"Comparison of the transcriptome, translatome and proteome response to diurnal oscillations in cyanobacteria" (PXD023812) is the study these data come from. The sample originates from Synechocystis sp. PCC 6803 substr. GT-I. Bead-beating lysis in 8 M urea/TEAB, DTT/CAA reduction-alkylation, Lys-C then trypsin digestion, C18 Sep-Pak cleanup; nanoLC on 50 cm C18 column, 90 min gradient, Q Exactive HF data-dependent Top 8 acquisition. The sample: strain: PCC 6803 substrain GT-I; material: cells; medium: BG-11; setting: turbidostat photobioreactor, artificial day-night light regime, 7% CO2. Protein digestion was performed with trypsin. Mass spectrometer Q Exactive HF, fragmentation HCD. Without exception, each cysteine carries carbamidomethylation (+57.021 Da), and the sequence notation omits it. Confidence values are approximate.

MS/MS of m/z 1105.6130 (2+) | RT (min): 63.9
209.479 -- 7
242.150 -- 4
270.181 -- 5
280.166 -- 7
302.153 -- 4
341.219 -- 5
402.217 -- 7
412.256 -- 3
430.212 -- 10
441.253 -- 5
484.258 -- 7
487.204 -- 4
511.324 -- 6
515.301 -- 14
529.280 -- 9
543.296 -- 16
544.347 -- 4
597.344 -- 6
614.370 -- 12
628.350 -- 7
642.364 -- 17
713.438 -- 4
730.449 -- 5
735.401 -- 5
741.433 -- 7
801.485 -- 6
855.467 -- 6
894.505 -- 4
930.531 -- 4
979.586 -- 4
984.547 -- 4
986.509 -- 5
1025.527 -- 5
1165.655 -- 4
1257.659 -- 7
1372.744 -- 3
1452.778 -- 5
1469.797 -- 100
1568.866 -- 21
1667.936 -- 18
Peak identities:
242.15  internal GLA
270.18  internal GIV
302.15  b3
341.22  internal AGIV
402.22  a5
430.21  b5
515.30  a6
543.30  b6
544.35  y5
614.37  a7
642.36  b7
713.44  a8
730.45  y7
735.40  y15^2
741.43  b8
801.49  y8
930.53  y9
1372.74  y14
1452.78  y15-NH3
1469.80  y15
1568.87  y16
1667.94  y17
Best hit: MGLAGIVVPSGNALEASVVQGLK
Conf.: probable
Modified residues: none
Molecular formula: C97H168N26O30S
Theoretical neutral mass: 2209.2140 Da
Matched intensity: 73%
Protein: Slr0904 protein (slr0904, Q55372)
Protein positions: 131-153
Species: Synechocystis sp.
Precursor neutral mass: 2209.211 Da